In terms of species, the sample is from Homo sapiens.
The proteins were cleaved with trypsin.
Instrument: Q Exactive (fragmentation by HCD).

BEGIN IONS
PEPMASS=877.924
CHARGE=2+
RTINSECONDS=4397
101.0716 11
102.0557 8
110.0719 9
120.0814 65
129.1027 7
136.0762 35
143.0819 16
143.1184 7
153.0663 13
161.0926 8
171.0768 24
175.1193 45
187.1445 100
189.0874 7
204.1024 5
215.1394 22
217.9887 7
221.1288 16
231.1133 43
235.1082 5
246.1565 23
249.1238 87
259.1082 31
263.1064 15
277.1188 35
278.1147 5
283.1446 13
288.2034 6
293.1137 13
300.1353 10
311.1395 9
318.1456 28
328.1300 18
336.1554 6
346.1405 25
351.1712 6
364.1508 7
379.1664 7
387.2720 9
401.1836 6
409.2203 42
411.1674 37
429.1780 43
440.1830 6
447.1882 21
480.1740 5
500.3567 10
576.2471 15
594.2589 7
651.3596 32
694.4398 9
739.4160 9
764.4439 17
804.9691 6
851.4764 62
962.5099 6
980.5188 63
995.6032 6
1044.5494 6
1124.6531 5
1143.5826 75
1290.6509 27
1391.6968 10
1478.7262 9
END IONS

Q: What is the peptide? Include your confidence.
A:
1) EFSTFYESLK[+114.0429]YAR	very high, 99%

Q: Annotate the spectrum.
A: 102.0557 -> a1, 120.0814 -> F immonium, 136.0762 -> Y immonium, 161.0926 -> internal ST-CO, 171.0768 -> internal ST-H2O, 175.1193 -> y1, 189.0874 -> internal ST, 235.1082 -> internal FS, 246.1565 -> y2, 249.1238 -> a2, 259.1082 -> b2-H2O, 277.1188 -> b2, 283.1446 -> internal FY-CO, 293.1137 -> internal YE, 311.1395 -> internal FY, 336.1554 -> a3, 346.1405 -> b3-H2O, 364.1508 -> b3, 409.2203 -> y3, 440.1830 -> internal FYE, 447.1882 -> b4-H2O, 594.2589 -> b5-H2O, 651.3596 -> y4, 764.4439 -> y5, 851.4764 -> y6, 962.5099 -> y7-H2O, 980.5188 -> y7, 1143.5826 -> y8, 1290.6509 -> y9, 1391.6968 -> y10, 1478.7262 -> y11

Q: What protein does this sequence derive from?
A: Serine-protein kinase ATM (ATM, Q13315), residues 2139 to 2151.

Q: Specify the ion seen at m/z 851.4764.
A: The annotation at m/z 851.4764 is y6, which stands for the last 6 residues (SLKYAR), charge 1+.

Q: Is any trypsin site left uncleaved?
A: It has none.

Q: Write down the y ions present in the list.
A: y1, y2, y3, y4, y5, y6, y7, y8, y9, y10 and y11.